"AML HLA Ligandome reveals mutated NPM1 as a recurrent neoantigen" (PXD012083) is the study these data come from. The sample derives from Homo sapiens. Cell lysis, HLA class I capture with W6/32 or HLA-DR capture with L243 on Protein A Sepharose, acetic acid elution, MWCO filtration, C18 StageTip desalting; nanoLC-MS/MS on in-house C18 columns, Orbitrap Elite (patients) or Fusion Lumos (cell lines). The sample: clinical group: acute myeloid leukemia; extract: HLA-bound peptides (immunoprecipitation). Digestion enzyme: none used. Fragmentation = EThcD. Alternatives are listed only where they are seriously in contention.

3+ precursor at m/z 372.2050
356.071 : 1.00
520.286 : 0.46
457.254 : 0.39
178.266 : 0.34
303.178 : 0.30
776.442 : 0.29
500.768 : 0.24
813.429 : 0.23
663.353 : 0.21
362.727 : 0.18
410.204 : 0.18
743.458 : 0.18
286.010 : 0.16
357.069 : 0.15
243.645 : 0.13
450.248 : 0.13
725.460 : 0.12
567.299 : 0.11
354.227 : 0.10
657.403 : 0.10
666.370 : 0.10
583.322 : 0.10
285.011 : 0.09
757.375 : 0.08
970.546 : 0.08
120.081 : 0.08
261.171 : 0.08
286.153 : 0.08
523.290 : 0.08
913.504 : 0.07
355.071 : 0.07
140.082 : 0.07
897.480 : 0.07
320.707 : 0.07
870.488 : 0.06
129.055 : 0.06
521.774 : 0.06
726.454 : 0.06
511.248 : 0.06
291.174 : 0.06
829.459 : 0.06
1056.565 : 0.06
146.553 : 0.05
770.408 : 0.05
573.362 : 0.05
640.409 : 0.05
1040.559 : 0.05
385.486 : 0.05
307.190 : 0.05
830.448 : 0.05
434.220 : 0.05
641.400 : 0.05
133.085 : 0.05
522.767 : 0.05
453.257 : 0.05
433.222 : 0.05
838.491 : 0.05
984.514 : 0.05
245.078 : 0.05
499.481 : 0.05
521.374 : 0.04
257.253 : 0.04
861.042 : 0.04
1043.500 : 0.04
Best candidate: ERFVNLHSL
Est. probability: 99%
Modifications: none
Formula: C50H79N15O14
Calculated mass: 1113.5931 Da
Precursor error: +0.1 ppm
Bond coverage: 7 of 8
Taxon: Homo sapiens
Order not fixed by the main ion series: E1-R2
Fragment matches: imm F (120.081), b(2) (286.153), c(2) (303.178), b(3) (433.222), c(3) (450.248), z(4) (453.257), c(7)²⁺ (457.254), c(8)²⁺ (500.768), z(5) (567.299), y(5) (583.322), c(5) (663.353), z(6) (666.370), c(6) (776.442), z(7) (813.429), y(7) (829.459), c(7) (913.504), z(8)+H (970.546)